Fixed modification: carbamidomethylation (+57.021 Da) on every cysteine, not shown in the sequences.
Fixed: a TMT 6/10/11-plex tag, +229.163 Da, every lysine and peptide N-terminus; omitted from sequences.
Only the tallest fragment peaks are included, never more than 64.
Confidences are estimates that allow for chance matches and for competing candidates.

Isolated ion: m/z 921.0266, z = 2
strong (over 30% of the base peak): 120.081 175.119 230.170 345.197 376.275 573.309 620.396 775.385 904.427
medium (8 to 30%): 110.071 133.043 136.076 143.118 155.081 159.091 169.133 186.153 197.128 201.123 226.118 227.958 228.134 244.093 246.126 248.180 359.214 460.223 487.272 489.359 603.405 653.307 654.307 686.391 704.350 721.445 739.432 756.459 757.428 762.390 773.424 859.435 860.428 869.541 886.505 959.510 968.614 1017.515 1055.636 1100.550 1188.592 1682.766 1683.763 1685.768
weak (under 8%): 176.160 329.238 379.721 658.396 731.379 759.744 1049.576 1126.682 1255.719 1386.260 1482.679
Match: N[Deamidated]DLLSLYATPFK
ID confidence: confident
Monoisotopic mass: 1840.0388 Da
Mass error: -0.1 ppm
Explained intensity: 35%
Backbone bonds with an ion: 10 of 11
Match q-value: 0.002
Source protein: Rac GTPase-activating protein 1 (tum, Q9N9Z9)
Organism: Drosophila melanogaster
Measured neutral mass: 1840.039 Da
Marked peaks: 230.170 -> tag ion; 376.275 -> y1; 573.309 -> b3; 620.396 -> y3; 345.197 -> b1; 120.081 -> Imm-F; 460.223 -> b2; 136.076 -> Imm-Y; 721.445 -> y4; 686.391 -> b4; 886.505 -> b6; 773.424 -> b5; 1049.576 -> b7; 658.396 -> a4

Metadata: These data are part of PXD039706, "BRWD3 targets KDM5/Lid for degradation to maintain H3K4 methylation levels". Taxonomy: Drosophila melanogaster. Recorded for this sample: material: embryos; time: 18-24 h after egg laying; extract: anti-HA immunoprecipitation; mixed conditions: BRWD3-HA IP and Oregon-R control IP, 3 replicates each. The protein sample was treated with trypsin for digestion. Peptides were fragmented with HCD and the spectra were recorded on Orbitrap Fusion.